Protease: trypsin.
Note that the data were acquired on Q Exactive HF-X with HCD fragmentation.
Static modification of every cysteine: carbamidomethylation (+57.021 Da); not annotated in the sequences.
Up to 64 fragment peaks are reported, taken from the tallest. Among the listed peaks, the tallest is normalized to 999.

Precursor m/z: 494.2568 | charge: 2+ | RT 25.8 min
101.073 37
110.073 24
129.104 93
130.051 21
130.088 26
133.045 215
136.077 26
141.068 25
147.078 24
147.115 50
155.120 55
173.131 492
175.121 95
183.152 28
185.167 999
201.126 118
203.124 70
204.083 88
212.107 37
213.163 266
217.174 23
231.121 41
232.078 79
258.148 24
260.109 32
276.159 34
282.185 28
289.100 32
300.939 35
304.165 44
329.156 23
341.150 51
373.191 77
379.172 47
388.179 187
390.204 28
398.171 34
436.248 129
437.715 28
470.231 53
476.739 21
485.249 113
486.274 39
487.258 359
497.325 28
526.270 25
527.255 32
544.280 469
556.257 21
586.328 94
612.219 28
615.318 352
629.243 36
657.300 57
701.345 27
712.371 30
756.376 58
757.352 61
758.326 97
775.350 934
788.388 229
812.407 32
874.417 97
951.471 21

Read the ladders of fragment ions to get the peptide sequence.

The precursor at m/z 494.2568, charge 2+, has a neutral mass of 986.499 Da.

y ions: C-terminus first, starting mass water plus a proton (19.018):
y1 147.115: +128.097 = K
y2 276.159: +129.044 = E
y3 390.204: +114.045 = N
y4 487.258: +97.054 = P
y5 544.280: +57.022 = G
y6 615.318: +71.038 = A
y7 775.350: +160.032 = C(+57.02)
y8 874.417: +99.067 = V
Difference between MH+ and the last y ion: 113.09 = L/I

b-ion series, N-terminus onward, starting at 1.007 (a proton):
b2 213.163: +212.156 = possibly L/I + V (order not shown)
b3 373.191: +160.028 = C(+57.02)

The spectrum matches LVCAGPNEK, whose calculated mass is 986.486 Da. The steps do not tell L from I, so the letters chosen there are not shown by the ladders.

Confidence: 99%
Peak annotations: 147.12 -> y1+, 276.16 -> y2+, 390.20 -> y3+, 487.26 -> y4+, 544.28 -> y5+, 615.32 -> y6+, 775.35 -> y7+, 388.18 -> y7++, 874.42 -> y8+, 437.72 -> y8++, 213.16 -> b2+, 373.19 -> b3+, 129.10 -> y1-H2O+, 130.09 -> y1-NH3+, 258.15 -> y2-H2O+, 470.23 -> y4-NH3+, 526.27 -> y5-H2O+, 527.26 -> y5-NH3+, 758.33 -> y7-NH3+, 379.17 -> y7-H2O++, 185.17 -> a2+, 485.25 -> precursor-H2O++, 204.08 -> internal CA-CO, 212.11 -> internal PN, 232.08 -> internal CA, 260.11 -> internal VC, 289.10 -> internal CAG, 341.15 -> internal PNE, 398.17 -> internal GPNE, 133.05 -> imm. C(cam)